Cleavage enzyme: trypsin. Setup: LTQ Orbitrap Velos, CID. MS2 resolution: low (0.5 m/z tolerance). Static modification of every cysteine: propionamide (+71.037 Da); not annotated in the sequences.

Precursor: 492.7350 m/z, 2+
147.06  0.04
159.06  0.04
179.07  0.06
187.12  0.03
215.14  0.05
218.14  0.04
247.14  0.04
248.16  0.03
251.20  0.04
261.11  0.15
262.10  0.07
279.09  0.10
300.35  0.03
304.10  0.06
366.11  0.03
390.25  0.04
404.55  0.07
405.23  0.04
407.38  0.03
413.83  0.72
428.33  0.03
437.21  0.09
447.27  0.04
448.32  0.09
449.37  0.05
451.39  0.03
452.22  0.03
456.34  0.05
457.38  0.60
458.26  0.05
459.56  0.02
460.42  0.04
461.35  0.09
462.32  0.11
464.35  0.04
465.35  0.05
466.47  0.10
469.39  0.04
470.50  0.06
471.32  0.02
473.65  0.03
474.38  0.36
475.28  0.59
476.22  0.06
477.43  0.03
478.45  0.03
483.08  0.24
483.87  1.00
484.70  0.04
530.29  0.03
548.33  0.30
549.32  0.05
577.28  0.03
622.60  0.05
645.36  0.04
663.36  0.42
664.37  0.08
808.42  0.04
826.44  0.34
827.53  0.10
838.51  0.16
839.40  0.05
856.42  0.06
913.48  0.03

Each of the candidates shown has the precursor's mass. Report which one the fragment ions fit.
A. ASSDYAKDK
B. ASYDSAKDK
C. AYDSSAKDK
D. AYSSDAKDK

Option B.

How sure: 0.99
Peak annotations: 147.06 y1; 159.06 b2; 304.10 b3-H2O; 390.25 y3; 413.83 y7^2; 437.21 b4; 448.32 y8-H2O^2; 457.38 y8^2; 461.35 y4; 483.87 precursor-H2O^2; 530.29 y5-H2O; 548.33 y5; 549.32 y5 13C; 577.28 b6-H2O; 645.36 y6-H2O; 663.36 y6; 664.37 y6 13C; 808.42 y7-H2O; 826.44 y7; 827.53 y7 13C; 838.51 b8; 839.40 b8 13C; 913.48 y8